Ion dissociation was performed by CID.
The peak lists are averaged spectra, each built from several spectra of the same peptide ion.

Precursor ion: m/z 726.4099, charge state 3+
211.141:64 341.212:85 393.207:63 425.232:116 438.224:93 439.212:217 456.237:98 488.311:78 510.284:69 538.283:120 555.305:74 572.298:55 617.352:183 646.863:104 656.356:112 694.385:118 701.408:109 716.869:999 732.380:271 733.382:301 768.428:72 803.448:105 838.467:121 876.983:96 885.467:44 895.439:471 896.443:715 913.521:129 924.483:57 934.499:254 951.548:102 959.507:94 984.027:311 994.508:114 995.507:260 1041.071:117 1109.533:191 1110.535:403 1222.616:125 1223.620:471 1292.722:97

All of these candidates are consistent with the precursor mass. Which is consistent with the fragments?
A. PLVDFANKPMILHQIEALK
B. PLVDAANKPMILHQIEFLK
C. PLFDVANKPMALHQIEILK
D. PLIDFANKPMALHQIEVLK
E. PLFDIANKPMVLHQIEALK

A, peptide PLVDFANKPMILHQIEALK. b and y ion matches: 14 for A, 6 for B, 9 for C, 5 for D and 6 for E.

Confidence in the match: 0.99
Peak labels:
  211.141 b_2
  425.232 b_4
  572.298 b_5
  646.863 y_11++
  656.356 y_17+++
  701.408 y_6
  803.448 y_14++
  838.467 y_7
  876.983 y_15++
  885.467 b_8
  934.499 y_16++
  951.548 y_8
  959.507 b_17++
  984.027 y_17++
  1292.722 y_11